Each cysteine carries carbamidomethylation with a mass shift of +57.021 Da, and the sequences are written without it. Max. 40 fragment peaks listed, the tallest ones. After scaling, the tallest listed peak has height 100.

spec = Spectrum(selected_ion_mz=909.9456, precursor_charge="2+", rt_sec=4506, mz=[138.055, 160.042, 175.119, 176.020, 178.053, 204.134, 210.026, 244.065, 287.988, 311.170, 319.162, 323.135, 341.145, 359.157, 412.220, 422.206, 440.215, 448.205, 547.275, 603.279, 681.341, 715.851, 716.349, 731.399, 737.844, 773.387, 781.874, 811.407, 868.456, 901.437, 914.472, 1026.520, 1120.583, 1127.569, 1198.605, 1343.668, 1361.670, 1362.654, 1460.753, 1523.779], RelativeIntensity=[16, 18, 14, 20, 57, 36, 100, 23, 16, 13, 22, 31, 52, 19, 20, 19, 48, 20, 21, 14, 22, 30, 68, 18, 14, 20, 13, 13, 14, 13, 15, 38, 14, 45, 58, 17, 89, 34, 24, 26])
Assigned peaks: y2 at 204.134; y3 at 319.162; b4-H2O at 341.145; b4 at 359.157; b5-H2O at 440.215; y4 at 448.205; y5 at 547.275; b6-H2O at 603.279; y13(2+) at 681.341; y7 at 731.399; y8 at 868.456; precursor-NH3(2+) at 901.437; y10 at 1026.520; y11 at 1127.569; y12 at 1198.605; y13-H2O at 1343.668; y13 at 1361.670; y14 at 1460.753
Best match: EGATVYATGTHALVEDGK, 99%
Theoretical neutral mass: 1817.8796 Da
Precursor error: -1.6 ppm
Intensity explained: 49%
Bonds covered: 11 of 17
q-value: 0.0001
From protein: Pyrroline-5-carboxylate reductase 2 (Pycr2, Q922Q4)
Residues: 130-147
Organism: Mus musculus
Stretches of unproven order: E1-T4, G9-T10, A12-L13, G17-K18

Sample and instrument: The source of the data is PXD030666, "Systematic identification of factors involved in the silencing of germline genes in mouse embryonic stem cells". The specimen is from Mus musculus. Digestion was done with trypsin. Measurements were performed with Q Exactive Plus as the instrument.